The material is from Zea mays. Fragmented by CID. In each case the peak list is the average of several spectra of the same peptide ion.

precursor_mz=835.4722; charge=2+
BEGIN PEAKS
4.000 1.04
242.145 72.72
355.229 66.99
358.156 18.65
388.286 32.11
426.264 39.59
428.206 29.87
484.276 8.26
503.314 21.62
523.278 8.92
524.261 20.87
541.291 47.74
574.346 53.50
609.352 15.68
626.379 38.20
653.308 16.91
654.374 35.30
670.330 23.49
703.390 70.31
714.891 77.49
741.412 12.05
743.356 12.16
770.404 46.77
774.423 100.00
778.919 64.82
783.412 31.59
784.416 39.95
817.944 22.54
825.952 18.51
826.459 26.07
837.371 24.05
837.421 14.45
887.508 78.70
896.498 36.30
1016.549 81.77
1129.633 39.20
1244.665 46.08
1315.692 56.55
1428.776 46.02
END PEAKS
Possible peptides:
1. IQLADLELAEADIKK | 99%
Elemental formula: C74H128N18O25; Calculated mass: 1668.9298 Da; Intensity explained: 86%
Peak identities: 242.15: b2, 355.23: b3, 358.16: internal DLE, 388.29: y3, 426.26: b4, 428.21: internal QLAD, 503.31: y4, 523.28: b5-H2O, 524.26: b5-NH3, 541.29: b5, 574.35: y5, 626.38: a6, 654.37: b6, 703.39: y6, 714.89: y13 2+, 770.40: y14-NH3 2+, 774.42: y7, 778.92: y14 2+, 783.41: b7, 826.46: precursor-H2O 2+, 887.51: y8, 896.50: b8, 1016.55: y9, 1129.63: y10, 1244.67: y11, 1315.69: y12, 1428.78: y13